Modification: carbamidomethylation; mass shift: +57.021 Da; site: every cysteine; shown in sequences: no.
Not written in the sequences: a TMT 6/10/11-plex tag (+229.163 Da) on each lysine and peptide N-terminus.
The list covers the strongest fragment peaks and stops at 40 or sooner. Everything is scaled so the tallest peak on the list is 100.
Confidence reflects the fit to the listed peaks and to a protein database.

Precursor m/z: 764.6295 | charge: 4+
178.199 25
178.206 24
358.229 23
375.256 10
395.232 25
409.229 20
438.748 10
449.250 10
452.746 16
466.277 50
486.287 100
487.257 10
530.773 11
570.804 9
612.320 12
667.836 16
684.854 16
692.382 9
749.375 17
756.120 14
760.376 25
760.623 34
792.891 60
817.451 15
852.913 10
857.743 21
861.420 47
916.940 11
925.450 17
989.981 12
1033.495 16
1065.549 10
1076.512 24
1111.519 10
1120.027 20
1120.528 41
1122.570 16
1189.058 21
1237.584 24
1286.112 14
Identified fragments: 466.277: y4, 684.854: y12^2, 749.375: y13^2, 792.891: y14^2, 861.420: y15^2, 925.450: y16^2, 1076.512: y19^2, 1120.027: y20^2, 358.229: b1, 486.287: b2, 817.451: b5, 409.229: b5^2, 452.746: b6^2, 667.836: b10^2, 449.250: y4-NH3, 692.382: y6-NH3, 1065.549: y9-NH3, 1122.570: y10-NH3, 852.913: y15-NH3^2, 916.940: y16-NH3^2, 1111.519: y20-NH3^2, 487.257: b7-H2O^2, 530.773: b8-H2O^2, 760.376: p-NH3^4, 760.623: p-NH3^4 13C, 1120.528: y20^2 13C
Hits: {"QQPPHSSSQQHSETQGPEFSRPPPR": "90%"}
Modifications: only the fixed ones | Monoisotopic mass: 3054.4859 Da | Backbone bonds with an ion: 10 of 24 | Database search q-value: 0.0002 | Protein: Ubiquinone biosynthesis protein COQ9, mitochondrial (Coq9, Q8K1Z0) | Protein positions: 52-76 | Protein's organism: Mus musculus | Neutral mass: 3054.489 Da | Residues whose order the peaks leave open: P3-H5, S7-Q9, T14-R21, P22-R25

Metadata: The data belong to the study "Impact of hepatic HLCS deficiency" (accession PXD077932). Source species: Mus musculus. Recorded for this sample: run type: fraction series; material: liver; genotype: Hlcs floxed; time: 24 h fasted; tmt mix: eGFP-injected control and iCre-injected Hlcs liver knockout; fraction: 6. Proteins were digested with trypsin. Fragmentation: HCD; instrument: Orbitrap Fusion Lumos.